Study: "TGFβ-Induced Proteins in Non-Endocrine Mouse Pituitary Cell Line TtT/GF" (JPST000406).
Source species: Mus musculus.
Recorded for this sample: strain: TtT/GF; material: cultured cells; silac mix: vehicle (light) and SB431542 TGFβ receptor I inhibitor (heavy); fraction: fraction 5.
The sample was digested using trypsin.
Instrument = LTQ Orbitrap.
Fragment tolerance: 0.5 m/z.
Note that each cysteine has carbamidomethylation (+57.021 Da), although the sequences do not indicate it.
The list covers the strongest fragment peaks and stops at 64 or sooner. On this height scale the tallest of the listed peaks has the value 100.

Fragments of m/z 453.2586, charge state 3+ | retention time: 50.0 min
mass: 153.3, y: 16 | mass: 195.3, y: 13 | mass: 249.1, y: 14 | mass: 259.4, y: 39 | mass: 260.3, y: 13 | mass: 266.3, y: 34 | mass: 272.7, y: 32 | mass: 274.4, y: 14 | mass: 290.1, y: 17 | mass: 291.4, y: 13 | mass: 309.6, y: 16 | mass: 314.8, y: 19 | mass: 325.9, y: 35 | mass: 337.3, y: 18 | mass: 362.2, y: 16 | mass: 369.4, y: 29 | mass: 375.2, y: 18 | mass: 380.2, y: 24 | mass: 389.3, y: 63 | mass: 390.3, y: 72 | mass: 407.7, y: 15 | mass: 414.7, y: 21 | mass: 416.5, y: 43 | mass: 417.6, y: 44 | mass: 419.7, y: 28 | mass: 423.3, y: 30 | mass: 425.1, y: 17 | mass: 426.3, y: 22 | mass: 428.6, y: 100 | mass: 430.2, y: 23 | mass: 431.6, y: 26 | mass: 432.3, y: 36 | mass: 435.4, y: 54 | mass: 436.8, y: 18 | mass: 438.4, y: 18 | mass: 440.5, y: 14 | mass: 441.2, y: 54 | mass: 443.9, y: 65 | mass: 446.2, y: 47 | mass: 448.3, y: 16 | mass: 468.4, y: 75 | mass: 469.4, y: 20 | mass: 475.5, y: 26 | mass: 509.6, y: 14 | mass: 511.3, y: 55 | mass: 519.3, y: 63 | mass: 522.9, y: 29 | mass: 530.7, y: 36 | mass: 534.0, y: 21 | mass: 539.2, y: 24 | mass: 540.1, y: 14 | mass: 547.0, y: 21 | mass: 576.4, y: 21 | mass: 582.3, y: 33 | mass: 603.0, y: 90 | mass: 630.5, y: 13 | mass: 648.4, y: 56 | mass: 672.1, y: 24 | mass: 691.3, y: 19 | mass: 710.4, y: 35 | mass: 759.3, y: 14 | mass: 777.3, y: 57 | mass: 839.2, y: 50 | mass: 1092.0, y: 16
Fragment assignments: y1 = 153.3 | y2 = 266.3 | y5²⁺ = 291.4 | y3 = 337.3 | a3 = 362.2 | b6-H2O²⁺ = 380.2 | b6²⁺ = 389.3 | b3 = 390.3 | b7-H2O²⁺ = 436.8 | b7²⁺ = 446.2 | y4 = 468.4 | y4+i = 469.4 | b8²⁺ = 511.3 | b4 = 519.3 | b9²⁺ = 547.0 | b5 = 648.4 | y6 = 710.4 | b6 = 777.3
Likeliest peptide: R(+6.02)QVEEEIMALK(+6.02), 0.99
PTMs: a heavy SILAC label on R1 and a heavy SILAC label on K11
Calculated mass: 1356.7474 Da
From protein: Plectin (Plec, Q9QXS1)
Stretches of unproven order: R1-V3